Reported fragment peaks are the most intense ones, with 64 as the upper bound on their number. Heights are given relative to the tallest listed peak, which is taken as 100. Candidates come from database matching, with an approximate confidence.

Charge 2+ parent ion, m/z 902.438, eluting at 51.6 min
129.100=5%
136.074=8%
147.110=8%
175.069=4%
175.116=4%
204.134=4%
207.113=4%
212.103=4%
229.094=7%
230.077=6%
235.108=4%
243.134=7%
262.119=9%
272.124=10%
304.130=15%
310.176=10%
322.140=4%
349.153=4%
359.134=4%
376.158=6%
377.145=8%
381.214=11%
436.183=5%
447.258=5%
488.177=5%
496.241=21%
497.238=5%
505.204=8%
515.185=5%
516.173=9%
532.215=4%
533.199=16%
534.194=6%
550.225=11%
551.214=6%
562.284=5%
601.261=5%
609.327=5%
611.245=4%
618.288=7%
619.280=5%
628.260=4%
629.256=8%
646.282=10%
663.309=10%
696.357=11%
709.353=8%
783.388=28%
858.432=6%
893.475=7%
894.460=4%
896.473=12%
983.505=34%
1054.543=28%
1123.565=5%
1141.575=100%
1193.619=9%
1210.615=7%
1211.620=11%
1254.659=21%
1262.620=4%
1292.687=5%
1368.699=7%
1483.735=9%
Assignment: SSFNNISASISSIDAYK - 0.90
Monoisotopic mass: 1802.8687 Da
From protein: Outer membrane protein TolC (tolC, A0A6L9JMY8)
Protein positions: 343-359
Species: Photorhabdus laumondii
Precursor neutral mass: 1802.861 Da
Labelled peaks: {"y1-H2O": 129.100, "immonium Y": 136.074, "y1": 147.110, "b2": 175.069, "int. SF-CO": 207.113, "int. NN": 229.094, "int. SF": 235.108, "int. FN": 262.119, "b3-H2O": 304.130, "y2": 310.176, "b3": 322.140, "int. SFN": 349.153, "int. FNN": 376.158, "y3": 381.214, "b4": 436.183, "y4": 496.241, "y4 M+1": 497.238, "b5-H2O": 532.215, "b5-NH3": 533.199, "b5-NH3 M+1": 534.194, "b5": 550.225, "y11-H2O^2+": 562.284, "y5": 609.327, "b6-NH3": 646.282, "b6": 663.309, "y6": 696.357, "y7": 783.388, "y8": 896.473, "y9": 983.505, "y10": 1054.543, "y11-H2O": 1123.565, "y11": 1141.575, "y12": 1254.659, "y13": 1368.699}

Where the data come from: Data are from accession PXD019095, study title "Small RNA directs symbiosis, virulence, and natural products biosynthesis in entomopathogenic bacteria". In terms of species, the sample is from Photorhabdus laumondii. Protease for the digest: trypsin. Acquisition instrument: Q Exactive.